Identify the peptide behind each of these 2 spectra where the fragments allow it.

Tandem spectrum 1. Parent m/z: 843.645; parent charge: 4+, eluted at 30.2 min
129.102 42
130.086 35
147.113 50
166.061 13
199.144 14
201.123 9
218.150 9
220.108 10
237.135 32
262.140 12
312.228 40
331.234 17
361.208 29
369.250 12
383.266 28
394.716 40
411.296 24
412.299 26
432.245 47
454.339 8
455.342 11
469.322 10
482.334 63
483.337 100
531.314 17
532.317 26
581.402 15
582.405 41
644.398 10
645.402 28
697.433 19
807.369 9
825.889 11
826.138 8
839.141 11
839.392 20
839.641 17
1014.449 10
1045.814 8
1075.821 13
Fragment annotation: none
Candidate sequences: no confident match
Precursor neutral mass: 3370.551 Da

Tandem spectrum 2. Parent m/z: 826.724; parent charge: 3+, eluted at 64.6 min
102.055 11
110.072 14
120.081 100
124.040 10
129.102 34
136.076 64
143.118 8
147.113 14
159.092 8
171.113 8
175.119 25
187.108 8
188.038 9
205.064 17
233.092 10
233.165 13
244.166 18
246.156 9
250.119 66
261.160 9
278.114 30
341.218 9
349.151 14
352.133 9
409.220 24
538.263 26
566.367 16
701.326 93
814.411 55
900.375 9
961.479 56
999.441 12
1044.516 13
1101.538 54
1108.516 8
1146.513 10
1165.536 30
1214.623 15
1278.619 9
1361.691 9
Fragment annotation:
- 102.055: imm(E)
- 120.081: imm(F)
- 136.076: imm(Y)
- 143.118: int LG-CO
- 171.113: int LG
- 175.119: y1
- 205.064: int GM[Oxidation]
- 233.165: int FL-CO
- 246.156: y2
- 250.119: a2
- 261.160: int FL
- 278.114: b2
- 349.151: b3
- 352.133: int GM[Oxidation]F
- 409.220: y3
- 538.263: y4
- 701.326: y5
- 814.411: y6
- 961.479: y7
- 1044.516: y8-CH4SO
- 1101.538: y9-CH4SO
- 1108.516: y8
- 1165.536: y9
- 1214.623: y10-CH4SO
- 1278.619: y10
- 1361.691: y11-CH4SO
Candidate sequences:
1. NYAEAK[Hex]DVFLGM[Oxidation]FLYEYAR, probability 0.90
Intensity explained: 81% | Protein: Albumin (ALB, P02768) | Residues: 342-360 | Precursor neutral mass: 2477.150 Da | Order not fixed by the main ion series: N1-Y2, E4-F9

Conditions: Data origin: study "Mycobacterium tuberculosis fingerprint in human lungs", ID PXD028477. The study's record names Homo sapiens and Mycobacterium tuberculosis H37Rv. EBC lyophilised; 35 µg protein in 5% SDS, TCEP/chloroacetamide, S-Trap trypsin digestion; nanoLC C18 50 cm, 60 min gradient, Q Exactive HF-X DDA top12 HCD; Mascot search against human and M. tuberculosis H37Rv. Recorded for this sample: material: exhaled breath condensate; extract: total protein, trypsin digest. The digestion used trypsin. The instrument in this experiment was Q Exactive HF-X.